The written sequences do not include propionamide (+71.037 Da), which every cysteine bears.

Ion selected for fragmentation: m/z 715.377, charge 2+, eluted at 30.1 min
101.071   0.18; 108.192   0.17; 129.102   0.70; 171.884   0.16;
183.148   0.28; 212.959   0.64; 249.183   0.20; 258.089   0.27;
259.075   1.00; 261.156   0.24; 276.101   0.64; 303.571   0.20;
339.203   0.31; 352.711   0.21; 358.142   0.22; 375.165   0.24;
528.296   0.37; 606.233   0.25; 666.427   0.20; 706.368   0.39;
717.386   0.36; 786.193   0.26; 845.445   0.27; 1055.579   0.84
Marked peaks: 261.16: y2; 717.39: y7; 845.45: y8; 1055.58: y10; 528.30: y10^2; 276.10: b2; 375.17: b3; 258.09: b2-H2O; 259.08: b2-NH3; 358.14: b3-NH3; 101.07: a1; 706.37: prec-H2O^2; 339.20: int. PLQ
Best candidate: QM(+15.99)VPLQASAQVKN
Assignment confidence: 90%
Other contenders: nothing close
Mods: oxidation on M2
Chemical formula: C60H104N18O20S
Monoisotopic mass: 1428.7395 Da
Protein: Solute carrier family 22 member 6 (SLC22A6, Q864Z3)
Protein positions: 537-549
Species: Bos taurus
Precursor neutral mass: 1428.739 Da

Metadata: Origin (species): Bos taurus. The sample was digested using trypsin. What were the spectra measured on? Q Exactive HF.